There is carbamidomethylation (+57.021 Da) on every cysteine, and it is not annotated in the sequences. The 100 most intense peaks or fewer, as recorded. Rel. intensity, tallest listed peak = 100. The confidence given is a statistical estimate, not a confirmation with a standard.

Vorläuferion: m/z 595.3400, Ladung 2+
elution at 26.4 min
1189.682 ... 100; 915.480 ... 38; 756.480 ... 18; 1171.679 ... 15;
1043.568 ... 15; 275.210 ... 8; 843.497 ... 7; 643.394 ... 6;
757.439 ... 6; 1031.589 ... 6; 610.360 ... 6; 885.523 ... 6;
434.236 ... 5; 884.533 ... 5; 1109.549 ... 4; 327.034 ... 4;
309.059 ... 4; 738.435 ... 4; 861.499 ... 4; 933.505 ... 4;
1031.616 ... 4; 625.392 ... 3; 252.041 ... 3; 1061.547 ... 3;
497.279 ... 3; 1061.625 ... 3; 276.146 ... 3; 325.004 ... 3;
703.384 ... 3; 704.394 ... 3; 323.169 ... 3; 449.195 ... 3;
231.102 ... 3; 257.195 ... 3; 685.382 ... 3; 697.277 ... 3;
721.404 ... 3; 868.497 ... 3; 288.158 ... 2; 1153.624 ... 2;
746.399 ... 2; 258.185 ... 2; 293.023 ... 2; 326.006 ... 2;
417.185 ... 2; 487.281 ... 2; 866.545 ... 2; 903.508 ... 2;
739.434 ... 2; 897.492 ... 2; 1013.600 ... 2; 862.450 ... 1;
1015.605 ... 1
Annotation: 275.210: y2 +KK, 487.281: y4 +PD, 643.394: y5 +R, 756.480: y6 +I, 884.533: y7 +Q, 1031.589: y8 +F, 703.384: b6, 915.480: b8 +PD, 1043.568: b9 +K, 258.185: y2-17, 625.392: y5-18, 1013.600: y8-18, 417.185: b4-17, 685.382: b6-18, 1189.682: precursor
Best hit: GTFQIRPDKK - 99%
PTMs: none | Error: +3.3 ppm | Bond coverage: 7 of 9 | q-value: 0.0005

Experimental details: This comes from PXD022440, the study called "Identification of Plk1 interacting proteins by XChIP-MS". The sample material stems from Xenopus laevis. Sample conditions: material: chromatin immunoprecipitate from sperm nuclei replicated in egg extract; extract: formaldehyde cross-linked chromatin immunoprecipitation, in-gel tryptic digest. The protease used was trypsin. Source instrument: TripleTOF 4600.